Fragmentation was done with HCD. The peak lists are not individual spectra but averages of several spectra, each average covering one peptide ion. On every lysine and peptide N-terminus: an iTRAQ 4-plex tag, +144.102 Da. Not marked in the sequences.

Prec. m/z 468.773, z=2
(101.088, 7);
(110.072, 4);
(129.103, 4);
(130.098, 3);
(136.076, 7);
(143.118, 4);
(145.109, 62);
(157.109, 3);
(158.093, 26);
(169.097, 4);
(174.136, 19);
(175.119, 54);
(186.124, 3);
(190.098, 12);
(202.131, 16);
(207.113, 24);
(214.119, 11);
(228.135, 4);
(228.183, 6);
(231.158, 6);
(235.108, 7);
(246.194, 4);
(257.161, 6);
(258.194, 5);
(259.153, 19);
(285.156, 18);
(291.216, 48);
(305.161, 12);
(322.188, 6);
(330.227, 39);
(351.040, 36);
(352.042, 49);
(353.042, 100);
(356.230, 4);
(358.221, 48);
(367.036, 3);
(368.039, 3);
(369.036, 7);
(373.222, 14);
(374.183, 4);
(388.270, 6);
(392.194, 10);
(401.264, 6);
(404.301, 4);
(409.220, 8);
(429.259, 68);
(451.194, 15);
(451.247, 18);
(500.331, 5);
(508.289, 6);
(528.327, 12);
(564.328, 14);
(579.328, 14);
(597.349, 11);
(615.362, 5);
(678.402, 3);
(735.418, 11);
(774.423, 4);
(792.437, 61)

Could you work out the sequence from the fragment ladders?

Given a precursor m/z of 468.773 and a charge of 2+, the neutral mass equals 935.531 Da.

y series from the C-terminal end, starting value H2O + H+ (19.018):
y1 175.119: +156.101 = R
y2 322.188: +147.069 = F
y3 409.220: +87.032 = S
y4 508.289: +99.069 = V
y5 579.328: +71.039 = A
y? 735.418: +156.090 = a gap, perhaps R, or G + V
MH+ exceeds the last y ion by 201.12, corresponding to G with the terminal +144.10

Beginning at a proton (1.007), read the b ions from the N-terminus:
b1 202.131: +201.124 = G with the terminal +144.10
b2 259.153: +57.022 = G
b3 358.221: +99.068 = V
b4 429.259: +71.038 = A
b5 528.327: +99.068 = V
b6 615.362: +87.035 = S
Last b -> MH+ - H2O (whole peptide): 303.17 = a gap, perhaps F + R

The assignment is GGVAVSFR, and calculation gives its mass as 935.531 Da.

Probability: 0.99
Fragment matches:
y1: 175.119
y2: 322.188
y3: 409.220
y4: 508.289
y5: 579.328
y7: 735.418
b1: 202.131
b2: 259.153
b3: 358.221
b4: 429.259
b5: 528.327
b6: 615.362
y1-H2O: 157.109
y1-NH3: 158.093
y2-NH3: 305.161
y3-NH3: 392.194
b6-H2O: 597.349
a1: 174.136
a2: 231.158
a3: 330.227
a4: 401.264
a5: 500.331
int. GVA: 228.135
cleaved tag: 145.109